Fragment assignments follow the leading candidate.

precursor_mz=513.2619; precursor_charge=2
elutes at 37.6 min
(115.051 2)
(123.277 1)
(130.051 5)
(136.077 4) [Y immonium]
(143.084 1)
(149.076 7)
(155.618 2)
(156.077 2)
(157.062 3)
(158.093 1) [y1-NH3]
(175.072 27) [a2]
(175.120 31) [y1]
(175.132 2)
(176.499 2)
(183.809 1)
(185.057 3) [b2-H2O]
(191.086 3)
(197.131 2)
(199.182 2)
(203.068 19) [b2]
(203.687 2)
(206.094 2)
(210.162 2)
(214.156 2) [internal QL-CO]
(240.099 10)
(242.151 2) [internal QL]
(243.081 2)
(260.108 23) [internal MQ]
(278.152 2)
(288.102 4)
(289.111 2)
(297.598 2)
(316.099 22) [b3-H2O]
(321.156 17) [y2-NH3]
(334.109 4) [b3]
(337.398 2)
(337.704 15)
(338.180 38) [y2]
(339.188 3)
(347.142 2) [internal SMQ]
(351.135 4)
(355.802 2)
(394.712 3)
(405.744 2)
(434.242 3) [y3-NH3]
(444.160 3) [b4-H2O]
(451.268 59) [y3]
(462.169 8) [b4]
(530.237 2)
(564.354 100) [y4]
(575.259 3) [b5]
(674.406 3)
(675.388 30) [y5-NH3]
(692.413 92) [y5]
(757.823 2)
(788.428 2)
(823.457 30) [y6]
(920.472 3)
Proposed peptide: DSMQLIYR [firm]
Modified residues: none | Chemical formula: C44H72N12O14S | Share of listed intensity explained: 83% | Taxon: Homo sapiens | Precursor neutral mass: 1024.509 Da

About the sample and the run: organism=Homo sapiens. For digestion, trypsin was used. The method of fragmentation was HCD.